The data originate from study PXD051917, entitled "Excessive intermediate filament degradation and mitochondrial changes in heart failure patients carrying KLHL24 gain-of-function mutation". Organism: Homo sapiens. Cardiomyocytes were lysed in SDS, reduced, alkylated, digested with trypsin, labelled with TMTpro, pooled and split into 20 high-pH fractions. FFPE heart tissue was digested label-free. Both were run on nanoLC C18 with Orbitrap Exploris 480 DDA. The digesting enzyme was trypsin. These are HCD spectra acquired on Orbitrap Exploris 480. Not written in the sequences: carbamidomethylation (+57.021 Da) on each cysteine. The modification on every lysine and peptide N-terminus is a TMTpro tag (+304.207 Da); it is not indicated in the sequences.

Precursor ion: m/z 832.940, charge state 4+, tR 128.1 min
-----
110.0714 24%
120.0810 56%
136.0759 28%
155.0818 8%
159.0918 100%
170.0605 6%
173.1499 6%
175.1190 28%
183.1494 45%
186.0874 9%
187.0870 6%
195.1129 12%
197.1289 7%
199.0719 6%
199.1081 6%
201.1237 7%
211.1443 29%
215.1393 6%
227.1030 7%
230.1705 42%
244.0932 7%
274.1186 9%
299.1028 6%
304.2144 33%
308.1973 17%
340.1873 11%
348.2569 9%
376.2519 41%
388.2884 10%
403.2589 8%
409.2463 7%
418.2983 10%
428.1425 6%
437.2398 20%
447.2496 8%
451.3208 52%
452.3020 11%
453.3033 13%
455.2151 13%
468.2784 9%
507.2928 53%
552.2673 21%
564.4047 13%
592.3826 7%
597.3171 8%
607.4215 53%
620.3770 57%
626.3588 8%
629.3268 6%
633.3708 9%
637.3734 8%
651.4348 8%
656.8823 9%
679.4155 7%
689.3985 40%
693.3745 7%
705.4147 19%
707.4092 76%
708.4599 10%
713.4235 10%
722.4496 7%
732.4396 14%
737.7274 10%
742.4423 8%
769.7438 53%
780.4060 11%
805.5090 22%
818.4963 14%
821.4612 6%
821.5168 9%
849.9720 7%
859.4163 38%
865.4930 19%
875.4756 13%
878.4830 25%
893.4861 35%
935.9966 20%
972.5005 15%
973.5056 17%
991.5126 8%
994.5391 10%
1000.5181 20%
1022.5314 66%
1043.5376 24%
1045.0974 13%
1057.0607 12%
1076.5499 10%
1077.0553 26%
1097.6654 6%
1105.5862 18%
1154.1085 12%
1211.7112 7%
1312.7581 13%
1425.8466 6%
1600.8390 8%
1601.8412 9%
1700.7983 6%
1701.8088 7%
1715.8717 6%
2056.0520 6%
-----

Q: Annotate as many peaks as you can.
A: {"175.1190": "y1+", "607.4215": "y2+", "304.2144": "y2++", "722.4496": "y3+", "821.5168": "y4+", "1097.6654": "y6+", "1211.7112": "y7+", "1312.7581": "y8+", "656.8823": "y8++", "1425.8466": "y9+", "713.4235": "y9++", "821.4612": "y11++", "849.9720": "y12++", "878.4830": "y13++", "935.9966": "y14++", "1000.5181": "y15++", "1057.0607": "y16++", "1105.5862": "y17++", "1154.1085": "y18++", "769.7438": "y18+++", "376.2519": "b1+", "507.2928": "b2+", "620.3770": "b3+", "707.4092": "b4+", "893.4861": "b5+", "1022.5314": "b6+", "991.5126": "y15-H2O++", "689.3985": "b4-H2O+", "875.4756": "b5-H2O+", "348.2569": "a1+", "592.3826": "a3+", "679.4155": "a4+", "865.4930": "a5+", "994.5391": "a6+", "183.1494": "PL-CO internal", "195.1129": "PP internal", "197.1289": "IT-H2O internal", "199.1081": "EP-CO internal", "201.1237": "LS internal", "211.1443": "PL internal", "215.1393": "IT internal", "227.1030": "EP internal", "274.1186": "SW internal", "308.1973": "PPL internal", "340.1873": "PLE internal", "437.2398": "EPPL internal", "455.2151": "PLED internal", "552.2673": "PPLED internal", "136.0759": "imm. Y", "159.0918": "imm. W"}

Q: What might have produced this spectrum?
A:
1) AMLSWEPPLEDGGSEITNYIVDKR	high, 99%

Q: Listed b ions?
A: b1, b2, b3, b4, b5 and b6.

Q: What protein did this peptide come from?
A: Titin (TTN, Q8WZ42), residues 20332 to 20355.

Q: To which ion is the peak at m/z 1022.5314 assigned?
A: m/z 1022.5314 is identified as b6+, representing the first 6 residues (AMLSWE), charge 1+.